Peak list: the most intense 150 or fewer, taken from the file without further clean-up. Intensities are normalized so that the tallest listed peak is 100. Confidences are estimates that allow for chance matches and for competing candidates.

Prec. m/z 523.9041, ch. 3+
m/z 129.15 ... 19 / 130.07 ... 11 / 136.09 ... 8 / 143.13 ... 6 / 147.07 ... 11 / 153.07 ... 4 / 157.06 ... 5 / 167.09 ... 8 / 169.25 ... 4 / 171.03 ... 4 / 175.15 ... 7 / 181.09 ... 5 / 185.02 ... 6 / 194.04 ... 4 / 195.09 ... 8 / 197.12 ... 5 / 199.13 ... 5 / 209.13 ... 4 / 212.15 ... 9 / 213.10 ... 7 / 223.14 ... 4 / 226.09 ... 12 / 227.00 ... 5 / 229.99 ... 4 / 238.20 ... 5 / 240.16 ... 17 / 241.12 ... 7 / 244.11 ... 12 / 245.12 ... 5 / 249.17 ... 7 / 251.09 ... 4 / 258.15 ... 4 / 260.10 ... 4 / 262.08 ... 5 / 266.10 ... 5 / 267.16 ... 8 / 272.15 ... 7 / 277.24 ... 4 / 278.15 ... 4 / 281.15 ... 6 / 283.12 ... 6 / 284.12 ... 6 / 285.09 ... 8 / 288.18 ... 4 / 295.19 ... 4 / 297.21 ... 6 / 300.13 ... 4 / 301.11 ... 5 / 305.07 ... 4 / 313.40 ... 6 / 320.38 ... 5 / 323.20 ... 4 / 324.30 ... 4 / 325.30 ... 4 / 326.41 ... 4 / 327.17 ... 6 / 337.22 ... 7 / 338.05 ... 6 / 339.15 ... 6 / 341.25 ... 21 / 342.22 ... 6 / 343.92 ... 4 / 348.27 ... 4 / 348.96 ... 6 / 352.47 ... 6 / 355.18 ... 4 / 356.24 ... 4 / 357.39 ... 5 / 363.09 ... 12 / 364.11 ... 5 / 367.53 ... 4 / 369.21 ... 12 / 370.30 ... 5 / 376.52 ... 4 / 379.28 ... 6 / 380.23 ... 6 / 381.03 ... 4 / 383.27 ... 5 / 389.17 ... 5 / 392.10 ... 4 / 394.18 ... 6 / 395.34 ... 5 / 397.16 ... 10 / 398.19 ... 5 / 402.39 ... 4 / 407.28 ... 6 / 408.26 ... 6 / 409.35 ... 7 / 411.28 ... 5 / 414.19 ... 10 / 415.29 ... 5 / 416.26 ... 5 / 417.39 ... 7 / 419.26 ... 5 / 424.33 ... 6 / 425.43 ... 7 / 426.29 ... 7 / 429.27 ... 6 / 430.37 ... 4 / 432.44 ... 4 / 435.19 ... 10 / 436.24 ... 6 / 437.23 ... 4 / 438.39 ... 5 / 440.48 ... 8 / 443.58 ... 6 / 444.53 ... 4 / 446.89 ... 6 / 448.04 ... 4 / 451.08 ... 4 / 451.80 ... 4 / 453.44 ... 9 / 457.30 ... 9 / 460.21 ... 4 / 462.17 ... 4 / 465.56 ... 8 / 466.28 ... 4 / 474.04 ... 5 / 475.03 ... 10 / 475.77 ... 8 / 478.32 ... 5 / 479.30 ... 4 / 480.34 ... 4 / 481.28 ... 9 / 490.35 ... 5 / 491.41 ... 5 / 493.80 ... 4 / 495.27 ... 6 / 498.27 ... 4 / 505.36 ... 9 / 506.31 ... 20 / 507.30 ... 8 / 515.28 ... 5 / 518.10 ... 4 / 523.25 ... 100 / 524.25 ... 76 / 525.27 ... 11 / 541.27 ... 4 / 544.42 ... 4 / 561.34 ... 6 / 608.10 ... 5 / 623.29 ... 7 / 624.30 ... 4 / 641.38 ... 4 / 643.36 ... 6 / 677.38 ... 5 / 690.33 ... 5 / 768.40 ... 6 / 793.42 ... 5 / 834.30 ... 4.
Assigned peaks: 147.07 (y1) | 244.11 (y2) | 341.25 (y3) | 623.29 (y5) | 793.42 (y7) | 397.16 (y7 2+) | 505.36 (y9 2+) | 643.36 (y11 2+) | 285.09 (b2) | 414.19 (b3) | 690.33 (b5) | 389.17 (b6 2+) | 834.30 (b7) | 226.09 (y2-H2O) | 323.20 (y3-H2O) | 129.15 (a1 or y1-H2O)
Sequences that fit:
1. RQEM[Oxidation]ESGITT[Phospho]PPK 0.50
2. RQEM[Oxidation]ES[Phospho]GITTPPK 0.40
3. RQEM[Oxidation]ESGIT[Phospho]TPPK 0.05
These differ only in where the modification sits.
Protein match: Neurofibromin (Nf1, Q04690)

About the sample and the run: Source species: Mus musculus. Instrument used: Orbitrap Fusion Lumos. Fragment tolerance: 0.5 m/z.